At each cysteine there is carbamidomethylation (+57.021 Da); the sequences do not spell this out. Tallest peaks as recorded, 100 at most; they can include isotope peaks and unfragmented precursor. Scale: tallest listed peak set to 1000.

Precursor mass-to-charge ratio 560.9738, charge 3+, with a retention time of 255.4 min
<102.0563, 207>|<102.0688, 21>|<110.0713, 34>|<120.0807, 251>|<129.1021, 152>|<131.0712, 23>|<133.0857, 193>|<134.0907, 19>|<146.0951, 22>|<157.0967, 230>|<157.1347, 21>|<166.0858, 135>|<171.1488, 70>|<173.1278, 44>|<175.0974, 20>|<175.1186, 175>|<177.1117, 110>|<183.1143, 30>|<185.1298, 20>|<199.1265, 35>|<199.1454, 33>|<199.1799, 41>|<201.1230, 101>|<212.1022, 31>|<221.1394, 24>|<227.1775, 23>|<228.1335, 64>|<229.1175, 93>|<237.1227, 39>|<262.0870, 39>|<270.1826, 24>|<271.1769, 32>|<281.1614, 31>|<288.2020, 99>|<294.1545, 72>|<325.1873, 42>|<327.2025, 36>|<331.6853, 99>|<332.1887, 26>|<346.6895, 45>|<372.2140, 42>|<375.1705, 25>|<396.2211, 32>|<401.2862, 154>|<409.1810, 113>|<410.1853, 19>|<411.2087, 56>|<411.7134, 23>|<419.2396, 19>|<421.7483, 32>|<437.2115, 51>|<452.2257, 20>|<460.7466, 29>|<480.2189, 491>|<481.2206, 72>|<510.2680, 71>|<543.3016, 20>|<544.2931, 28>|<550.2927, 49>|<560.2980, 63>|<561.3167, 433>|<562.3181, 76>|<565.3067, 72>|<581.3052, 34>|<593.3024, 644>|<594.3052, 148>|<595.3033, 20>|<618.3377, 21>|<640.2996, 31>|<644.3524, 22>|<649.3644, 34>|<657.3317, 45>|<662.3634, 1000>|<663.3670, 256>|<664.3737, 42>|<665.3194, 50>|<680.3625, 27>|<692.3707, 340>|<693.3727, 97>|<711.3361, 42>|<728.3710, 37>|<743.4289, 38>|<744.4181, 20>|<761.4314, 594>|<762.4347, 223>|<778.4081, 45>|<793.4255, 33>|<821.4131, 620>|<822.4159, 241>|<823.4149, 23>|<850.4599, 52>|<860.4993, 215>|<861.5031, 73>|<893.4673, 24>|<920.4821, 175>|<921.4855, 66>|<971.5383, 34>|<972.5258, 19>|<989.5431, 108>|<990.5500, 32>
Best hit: [+43.0058]-LHDAIVEVVTCLLR
How sure: 99%
Also possible: none found
Modifications: carbamylation on the N-terminus | Formula: C73H125N21O22S | Monoisotopic mass: 1679.9029 Da | Precursor error: -2.0 ppm | Backbone bonds with an ion: 13 of 13 | Protein match: Dynamin-1-like protein (DNM1L, O00429) | Residues: 460-473
Ion assignments: 662.3634 [y5] | 593.3024 [b5] | 821.4131 [b7] | 761.4314 [y6] | 480.2189 [b4] | 692.3707 [b6] | 663.3670 [y5 13C] | 822.4159 [b7 13C] | 157.0967 [b1] | 762.4347 [y6 13C] | 860.4993 [y7] | 102.0563 [immonium E] | 920.4821 [b8] | 175.1186 [y1] | 401.2862 [y3] | 129.1021 [a1] | 594.3052 [b5 13C] | 409.1810 [b3] | 989.5431 [y8] | 201.1230 [int. VT] | 288.2020 [y2] | 331.6853 [y5++] | 693.3727 [b6 13C] | 229.1175 [int. VE] | 861.5031 [y7 13C] | 294.1545 [b2] | 565.3067 [a5] | 481.2206 [b4 13C] | 171.1488 [int. VV-CO] | 921.4855 [b8 13C] | 411.2087 [b7++] | 437.2115 [int. HDAI] | 346.6895 [b6++] | 173.1278 [int. VT-CO] | 664.3737 [a6] | 372.2140 [y6-H2O++] | 262.0870 [int. TC] | 971.5383 [y8-H2O] | 110.0713 [immonium H] | 199.1454 [int. VV] | 271.1769 [y2-NH3] | 990.5500 [y8 13C] | 421.7483 [y7-H2O++] | 281.1614 [y4++] | 183.1143 [int. VT-H2O] | 460.7466 [b8++] | 544.2931 [y4-NH3] | 332.1887 [y5++ 13C] | 375.1705 [int. TCL] | 411.7134 [b7++ 13C] | 823.4149 [b7 13C2] | 644.3524 [y5-H2O] | 157.1347 [int. AI-CO] | 595.3033 [b5 13C2] | 452.2257 [a4] | 543.3016 [y4-H2O] | 185.1298 [int. AI] | 410.1853 [b3 13C]

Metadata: The sample was taken from Homo sapiens. Proteolysis: trypsin. Fragment ions were generated by HCD.